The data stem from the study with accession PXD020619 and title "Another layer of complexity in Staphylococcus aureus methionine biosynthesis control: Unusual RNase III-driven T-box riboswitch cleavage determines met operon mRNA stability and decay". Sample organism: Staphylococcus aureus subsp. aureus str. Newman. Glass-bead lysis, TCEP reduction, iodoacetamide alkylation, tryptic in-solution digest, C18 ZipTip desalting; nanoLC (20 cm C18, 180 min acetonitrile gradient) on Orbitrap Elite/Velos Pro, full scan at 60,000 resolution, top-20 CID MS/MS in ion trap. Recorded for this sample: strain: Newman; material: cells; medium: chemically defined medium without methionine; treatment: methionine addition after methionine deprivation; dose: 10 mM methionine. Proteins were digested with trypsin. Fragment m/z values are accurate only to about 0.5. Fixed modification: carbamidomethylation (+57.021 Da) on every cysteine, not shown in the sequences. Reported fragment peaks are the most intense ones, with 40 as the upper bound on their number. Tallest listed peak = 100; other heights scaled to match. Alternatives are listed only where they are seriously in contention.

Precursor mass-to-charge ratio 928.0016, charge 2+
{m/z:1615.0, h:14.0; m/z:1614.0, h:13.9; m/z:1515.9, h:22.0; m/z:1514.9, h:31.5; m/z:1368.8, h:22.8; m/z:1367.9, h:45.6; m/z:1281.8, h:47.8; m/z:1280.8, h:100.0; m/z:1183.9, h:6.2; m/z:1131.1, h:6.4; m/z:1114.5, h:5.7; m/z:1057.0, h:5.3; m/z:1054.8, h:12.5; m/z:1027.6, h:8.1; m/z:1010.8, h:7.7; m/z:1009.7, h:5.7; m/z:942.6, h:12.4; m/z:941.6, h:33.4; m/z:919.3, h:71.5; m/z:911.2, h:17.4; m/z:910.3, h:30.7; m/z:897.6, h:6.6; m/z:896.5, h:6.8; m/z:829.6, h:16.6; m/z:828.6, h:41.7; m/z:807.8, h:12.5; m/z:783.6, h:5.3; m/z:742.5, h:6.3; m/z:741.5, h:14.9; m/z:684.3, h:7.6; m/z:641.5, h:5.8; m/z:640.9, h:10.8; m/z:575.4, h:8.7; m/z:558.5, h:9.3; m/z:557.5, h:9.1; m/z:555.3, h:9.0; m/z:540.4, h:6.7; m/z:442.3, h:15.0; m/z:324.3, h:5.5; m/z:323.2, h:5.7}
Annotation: 1280.8 (y(10)) | 919.3 (p-H2O 2+) | 1281.8 (y(10) isotope) | 1367.9 (y(11)) | 828.6 (y(6)) | 941.6 (y(7)) | 1514.9 (y(12)) | 1368.8 (y(11) isotope) | 1515.9 (y(12) isotope) | 829.6 (y(6) isotope) | 442.3 (y(3)) | 741.5 (y(5)) | 1615.0 (y(13) isotope) | 1614.0 (y(13)) | 1054.8 (y(8)) | 807.8 (y(13) 2+) | 942.6 (y(7) isotope) | 640.9 (y(10) 2+) | 558.5 (b(5)-NH3) | 557.5 (b(5)-H2O) | 555.3 (y(4)) | 575.4 (b(5)) | 1027.6 (b(9)) | 1010.8 (b(9)-NH3) | 684.3 (y(11) 2+) | 896.5 (b(8)-H2O) | 742.5 (y(5) isotope) | 1183.9 (y(9)) | 323.2 (b(3)-H2O) | 1009.7 (b(9)-H2O) | 783.6 (b(7)-H2O)
Plausible peptides: {"QIVFSPEILSWIEQR[Label:13C(6)15N(4)]": "99%"}
Monoisotopic mass: 1853.9915 Da | Explained intensity: 88% | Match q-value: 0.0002 | Organism: Staphylococcus aureus | Measured neutral mass: 1853.989 Da